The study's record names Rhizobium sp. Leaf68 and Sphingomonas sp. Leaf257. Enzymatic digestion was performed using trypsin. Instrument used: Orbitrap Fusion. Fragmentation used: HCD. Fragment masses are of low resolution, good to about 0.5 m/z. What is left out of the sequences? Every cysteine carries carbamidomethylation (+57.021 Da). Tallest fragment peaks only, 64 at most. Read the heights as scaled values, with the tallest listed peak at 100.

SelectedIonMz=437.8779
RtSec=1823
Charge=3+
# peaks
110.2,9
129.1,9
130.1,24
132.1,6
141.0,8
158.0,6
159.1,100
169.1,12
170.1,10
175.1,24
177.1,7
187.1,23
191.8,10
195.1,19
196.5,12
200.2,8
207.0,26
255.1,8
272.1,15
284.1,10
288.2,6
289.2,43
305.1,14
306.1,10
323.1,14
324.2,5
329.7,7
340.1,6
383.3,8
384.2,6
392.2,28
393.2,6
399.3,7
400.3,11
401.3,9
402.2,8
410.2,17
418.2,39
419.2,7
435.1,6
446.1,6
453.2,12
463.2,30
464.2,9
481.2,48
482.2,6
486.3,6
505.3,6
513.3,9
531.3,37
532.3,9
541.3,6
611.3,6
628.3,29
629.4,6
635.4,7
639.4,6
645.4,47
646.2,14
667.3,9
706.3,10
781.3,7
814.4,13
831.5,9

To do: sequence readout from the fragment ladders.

The precursor has m/z 437.8779 and charge 3+, which gives a neutral mass of 1310.612 Da.

y ions, from the C-terminus, starting at water plus a proton (19.018):
y1 175.1: +156.1 = R
y2 289.2: +114.1 = N
y3 418.2: +129.0 = E
y4 531.3: +113.1 = L/I
y5 645.4: +114.1 = N
y6 831.5: +186.1 = W
From the last y ion to the intact peptide (MH+): 480.1 = an unassigned stretch

b series (read from the N-terminus; start 1.007, a proton):
b2 195.1: +194.1 = a gap, perhaps G + H, or P + P
b3 323.1: +128.0 = K/Q
b4 410.2: +87.1 = S
b5 481.2: +71.0 = A
b6 667.3: +186.1 = W
b7 781.3: +114.0 = N

Sequence with mass gaps: (194.1 Da)(K/Q)SAWNLENR. L is written for L/I.

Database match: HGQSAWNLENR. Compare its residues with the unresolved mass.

194.1 Da is HG, whose residues add up to 194.080.
Its calculated mass is 1310.612 Da, and the precursor gives 1310.612.

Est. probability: 0.99
Fragment assignments:
159.1 Imm-W
175.1 y1
177.1 b2-H2O
195.1 b2
272.1 y2-NH3
289.2 y2
305.1 b3-H2O
323.1 b3
392.2 b4-H2O
410.2 b4
418.2 y3
419.2 y3+i
463.2 b5-H2O
464.2 b5-H2O+i
481.2 b5
482.2 b5+i
486.3 y8-H2O(2+)
513.3 y4-H2O
531.3 y4
532.3 y4+i
628.3 y5-NH3
629.4 y5-NH3+i
645.4 y5
646.2 y5+i
667.3 b6
781.3 b7
814.4 y6-NH3
831.5 y6